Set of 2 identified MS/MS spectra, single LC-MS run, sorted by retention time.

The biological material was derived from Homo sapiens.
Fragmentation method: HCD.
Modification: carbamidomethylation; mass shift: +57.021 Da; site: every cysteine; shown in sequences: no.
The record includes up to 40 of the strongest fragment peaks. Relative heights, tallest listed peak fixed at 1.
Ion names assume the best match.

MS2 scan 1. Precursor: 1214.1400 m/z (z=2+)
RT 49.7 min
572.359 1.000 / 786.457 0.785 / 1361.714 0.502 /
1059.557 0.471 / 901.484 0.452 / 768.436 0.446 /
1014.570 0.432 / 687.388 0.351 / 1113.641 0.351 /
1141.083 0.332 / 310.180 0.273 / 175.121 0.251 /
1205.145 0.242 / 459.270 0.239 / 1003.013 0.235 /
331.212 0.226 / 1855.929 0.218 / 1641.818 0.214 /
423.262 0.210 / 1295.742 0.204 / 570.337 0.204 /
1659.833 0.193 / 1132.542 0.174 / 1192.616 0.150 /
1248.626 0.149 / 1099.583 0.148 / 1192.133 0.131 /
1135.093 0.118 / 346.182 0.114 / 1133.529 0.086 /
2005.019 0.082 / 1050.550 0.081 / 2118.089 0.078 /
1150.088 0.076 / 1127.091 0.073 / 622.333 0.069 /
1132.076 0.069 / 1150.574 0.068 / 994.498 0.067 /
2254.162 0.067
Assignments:
572.359: y5+
786.457: y7+
901.484: y8+
1014.570: y9+
687.388: y6+
1113.641: y10+
175.121: y1+
1205.145: precursor-H2O++
459.270: y4+
331.212: y3+
1855.929: b16+
1127.091: b20++
622.333: b6-H2O+
Peptide: (carb)-VQAVQAMNRICVLDVDLQGVR, 90%
Calculated mass: 2426.2522 Da; Precursor error: +5.4 ppm; Protein: Guanylate kinase (GUK1, Q16774); Residues whose order the peaks leave open: V1-C11, G19-V20

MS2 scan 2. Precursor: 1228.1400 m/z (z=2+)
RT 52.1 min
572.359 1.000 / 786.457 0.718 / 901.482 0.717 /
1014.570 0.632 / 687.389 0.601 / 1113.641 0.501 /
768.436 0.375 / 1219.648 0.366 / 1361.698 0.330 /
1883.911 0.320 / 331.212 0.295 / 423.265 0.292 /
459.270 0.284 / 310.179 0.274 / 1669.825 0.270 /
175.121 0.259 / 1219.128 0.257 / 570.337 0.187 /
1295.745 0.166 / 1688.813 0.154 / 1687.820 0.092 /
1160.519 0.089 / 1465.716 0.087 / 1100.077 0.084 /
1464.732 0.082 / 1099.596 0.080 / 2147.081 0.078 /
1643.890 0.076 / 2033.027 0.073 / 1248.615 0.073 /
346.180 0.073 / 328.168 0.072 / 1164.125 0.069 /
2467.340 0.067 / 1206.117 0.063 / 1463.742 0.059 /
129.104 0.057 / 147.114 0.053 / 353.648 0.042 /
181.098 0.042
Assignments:
572.359: y5+
786.457: y7+
901.482: y8+
1014.570: y9+
687.389: y6+
1113.641: y10+
768.436: y7-H2O+
1219.648: precursor-NH3++
331.212: y3+
459.270: y4+
175.121: y1+
Peptide: AVQAVQAMNRICVLDVDLQGVR, 90%
Calculated mass: 2454.2835 Da; Precursor error: -7.4 ppm; Protein: Guanylate kinase (GUK1, Q16774); Residues whose order the peaks leave open: A1-C12, G20-V21